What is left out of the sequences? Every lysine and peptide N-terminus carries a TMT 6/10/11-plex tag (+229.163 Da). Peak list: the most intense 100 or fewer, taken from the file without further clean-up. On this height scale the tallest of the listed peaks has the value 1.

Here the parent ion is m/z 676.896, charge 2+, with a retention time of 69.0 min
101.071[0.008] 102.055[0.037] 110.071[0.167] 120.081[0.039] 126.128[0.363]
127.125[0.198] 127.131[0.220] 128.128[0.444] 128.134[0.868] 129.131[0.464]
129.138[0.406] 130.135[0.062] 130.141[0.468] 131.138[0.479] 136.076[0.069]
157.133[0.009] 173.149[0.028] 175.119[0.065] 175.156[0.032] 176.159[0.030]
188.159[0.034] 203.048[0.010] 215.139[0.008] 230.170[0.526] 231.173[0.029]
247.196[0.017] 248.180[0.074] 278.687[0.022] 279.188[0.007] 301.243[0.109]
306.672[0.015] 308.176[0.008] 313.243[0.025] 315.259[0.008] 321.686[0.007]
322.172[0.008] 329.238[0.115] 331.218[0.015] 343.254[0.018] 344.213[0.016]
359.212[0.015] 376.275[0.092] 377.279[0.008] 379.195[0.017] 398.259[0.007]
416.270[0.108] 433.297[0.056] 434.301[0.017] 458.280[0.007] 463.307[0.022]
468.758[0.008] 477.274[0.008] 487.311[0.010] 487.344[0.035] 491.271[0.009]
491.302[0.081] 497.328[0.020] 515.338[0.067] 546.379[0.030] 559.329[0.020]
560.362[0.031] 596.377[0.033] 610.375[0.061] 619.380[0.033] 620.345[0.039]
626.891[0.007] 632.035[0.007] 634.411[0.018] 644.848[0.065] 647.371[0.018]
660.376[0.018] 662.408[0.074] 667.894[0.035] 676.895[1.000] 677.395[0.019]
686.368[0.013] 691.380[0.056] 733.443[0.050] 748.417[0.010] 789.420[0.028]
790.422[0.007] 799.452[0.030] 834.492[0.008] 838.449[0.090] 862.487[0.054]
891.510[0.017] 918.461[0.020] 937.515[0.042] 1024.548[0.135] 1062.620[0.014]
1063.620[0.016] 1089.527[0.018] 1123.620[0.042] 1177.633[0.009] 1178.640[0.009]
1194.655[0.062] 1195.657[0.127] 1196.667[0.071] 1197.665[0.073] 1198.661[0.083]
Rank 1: VSVFAEKD (99%)
Mods: only the fixed ones; Calculated monoisotopic mass: 1351.7753 Da; Intensity explained: 78%; Bonds covered: 7 of 7; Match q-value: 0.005; Precursor neutral mass: 1351.777 Da; Specificity: one end was not made by the enzyme
Fragment assignments: 491.302 = y2, 620.345 = y3, 691.380 = y4, 838.449 = y5, 937.515 = y6, 1024.548 = y7, 329.238 = b1, 416.270 = b2, 515.338 = b3, 662.408 = b4, 733.443 = b5, 862.487 = b6, 610.375 = b7++, 398.259 = b2-H2O, 497.328 = b3-H2O, 301.243 = a1, 487.344 = a3, 634.411 = a4, 834.492 = a6, 667.894 = precursor-H2O++, 676.895 = precursor++, 102.055 = Imm-E, 120.081 = Imm-F, 230.170 = whole tag, 126.128 = reporter ion, 127.125 = reporter ion, 127.131 = reporter ion, 128.128 = reporter ion, 128.134 = reporter ion, 129.131 = reporter ion, 129.138 = reporter ion, 130.135 = reporter ion, 130.141 = reporter ion, 131.138 = reporter ion, 231.173 = whole tag M+1, 677.395 = precursor++ M+1

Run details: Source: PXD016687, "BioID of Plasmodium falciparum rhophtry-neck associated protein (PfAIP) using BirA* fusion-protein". In terms of species, the sample is from Plasmodium falciparum. Recorded for this sample: material: schizont-infected erythrocytes; genotype: PfAIP-2xFKBP-GFP with mCherry-FRB-BirA* ligase; extract: streptavidin enrichment of biotinylated proteins; method: TMT labelling, nanoLC-MS/MS Q Exactive Plus, positive DDA; mixed samples: rapalog-treated and untreated. Enzyme used for proteolysis: trypsin.